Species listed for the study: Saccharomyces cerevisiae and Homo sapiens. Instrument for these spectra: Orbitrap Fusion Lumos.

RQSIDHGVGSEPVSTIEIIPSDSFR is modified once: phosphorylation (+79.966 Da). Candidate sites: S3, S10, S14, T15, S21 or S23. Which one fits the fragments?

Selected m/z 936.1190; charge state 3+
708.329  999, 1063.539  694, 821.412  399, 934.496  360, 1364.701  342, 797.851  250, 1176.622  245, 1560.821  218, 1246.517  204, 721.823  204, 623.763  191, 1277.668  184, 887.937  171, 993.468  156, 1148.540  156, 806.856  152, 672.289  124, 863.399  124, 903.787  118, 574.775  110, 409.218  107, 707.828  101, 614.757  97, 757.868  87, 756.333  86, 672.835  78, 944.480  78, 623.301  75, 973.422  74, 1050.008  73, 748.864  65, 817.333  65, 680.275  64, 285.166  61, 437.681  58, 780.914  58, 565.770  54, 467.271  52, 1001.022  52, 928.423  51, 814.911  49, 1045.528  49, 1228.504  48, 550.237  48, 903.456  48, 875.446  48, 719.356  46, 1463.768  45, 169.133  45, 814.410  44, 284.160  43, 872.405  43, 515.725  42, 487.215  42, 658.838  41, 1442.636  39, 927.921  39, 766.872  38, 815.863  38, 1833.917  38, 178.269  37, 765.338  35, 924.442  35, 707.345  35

Modification site S3, peptide RQS(ph)IDHGVGSEPVSTIEIIPSDSFR. Ion(s) b5+ at 680.275, b6+ at 817.333 and b8+ at 973.422: match for S3, no match for S10. Agreement with b11+ at 1246.517, y12+ at 1364.701 and y14+ at 1560.821 is found for S3 but not for S14. Agreement with b11+ at 1246.517, y12+ at 1364.701 and y14+ at 1560.821 is found for S3 but not for T15.

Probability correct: 0.99
Ions assigned: int. PVS 284.16, b2+ 285.17, y3+ 409.22, b7++ 437.68, b4-H3PO4+ 467.27, b8++ 487.22, b9++ 515.73, b10-H2O++ 550.24, b11-H3PO4++ 574.78, b11-H2O++ 614.76, b12-H3PO4++ 623.30, b11++ 623.76, b12++ 672.29, b13-H3PO4++ 672.84, b5+ 680.28, y6+ 708.33, b6-H3PO4+ 719.36, b13++ 721.82, b14-H2O++ 756.33, b14++ 765.34, b15-H3PO4++ 766.87, y14++ 780.91, b15-H2O++ 806.86, b15++ 815.86, b6+ 817.33, y7+ 821.41, b16-H2O++ 863.40, b16++ 872.41, b8-H3PO4+ 875.45, b17-H3PO4++ 887.94, p-H3PO4+++ 903.46, p-H3PO4+++ M+1 903.79, b17-H2O++ 927.92, b17-H2O++ M+1 928.42, y8+ 934.50, b18-H3PO4++ 944.48, b8+ 973.42, b18++ 993.47, b19-H3PO4++ 1001.02, y9-H2O+ 1045.53, b19++ 1050.01, y9+ 1063.54, b11-H3PO4+ 1148.54, y10+ 1176.62, b11-H2O+ 1228.50, b11+ 1246.52, y11+ 1277.67, y12+ 1364.70, b13+ 1442.64, y13+ 1463.77, y14+ 1560.82, y17+ 1833.92